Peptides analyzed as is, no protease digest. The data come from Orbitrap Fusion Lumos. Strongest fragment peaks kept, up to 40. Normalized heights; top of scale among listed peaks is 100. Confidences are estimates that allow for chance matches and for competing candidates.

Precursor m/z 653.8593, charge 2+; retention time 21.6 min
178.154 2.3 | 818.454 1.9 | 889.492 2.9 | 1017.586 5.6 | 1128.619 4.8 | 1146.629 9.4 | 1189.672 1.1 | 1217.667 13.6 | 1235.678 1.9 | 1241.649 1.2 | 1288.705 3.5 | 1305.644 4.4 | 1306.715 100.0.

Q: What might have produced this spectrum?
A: REKEFKAKEAA
Posterior probability: 0.99
Could also be: nothing close

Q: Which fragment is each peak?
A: b6 (818.454) | b7 (889.492) | b8 (1017.586) | b9-18 (1128.619) | b9 (1146.629) | a10 (1189.672) | b10 (1217.667) | parent (1306.715)

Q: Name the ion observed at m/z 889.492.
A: The peak at m/z 889.492 belongs to b7, i.e. the first 7 residues (REKEFKA), charge 1+.